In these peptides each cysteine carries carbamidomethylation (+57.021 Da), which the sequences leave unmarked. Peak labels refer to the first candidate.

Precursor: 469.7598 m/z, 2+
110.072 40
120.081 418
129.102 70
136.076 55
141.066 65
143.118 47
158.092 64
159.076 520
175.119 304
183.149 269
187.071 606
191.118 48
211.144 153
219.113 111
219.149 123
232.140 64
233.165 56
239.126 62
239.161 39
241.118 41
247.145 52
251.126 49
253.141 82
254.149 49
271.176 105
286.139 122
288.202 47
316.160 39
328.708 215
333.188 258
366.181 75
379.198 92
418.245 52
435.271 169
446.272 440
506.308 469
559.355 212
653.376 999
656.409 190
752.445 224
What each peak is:
175.119: y1
288.202: y2
435.271: y3
506.308: y4
653.376: y5
752.445: y6
187.071: b2
286.139: b3
158.092: y1-NH3
271.176: y2-NH3
418.245: y3-NH3
159.076: a2
191.118: FA-CO internal
219.113: FA internal
219.149: VF-CO internal
247.145: VF internal
366.181: FAF internal
120.081: immonium F
Likeliest peptide: DAVFAFIR 99%
Mods: none
Calculated monoisotopic mass: 937.5022 Da
Precursor mass error: +3.1 ppm
Share of listed intensity explained: 64%
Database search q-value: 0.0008
Order not fixed by the main ion series: D1-A2

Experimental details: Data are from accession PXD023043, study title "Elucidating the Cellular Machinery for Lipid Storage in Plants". Source species: Nicotiana benthamiana. Recorded for this sample: material: leaf GFP affinity capture eluate; extract: GFP-Trap pull-down, in-gel trypsin digest. Enzyme: trypsin. Analysis was carried out on Q Exactive.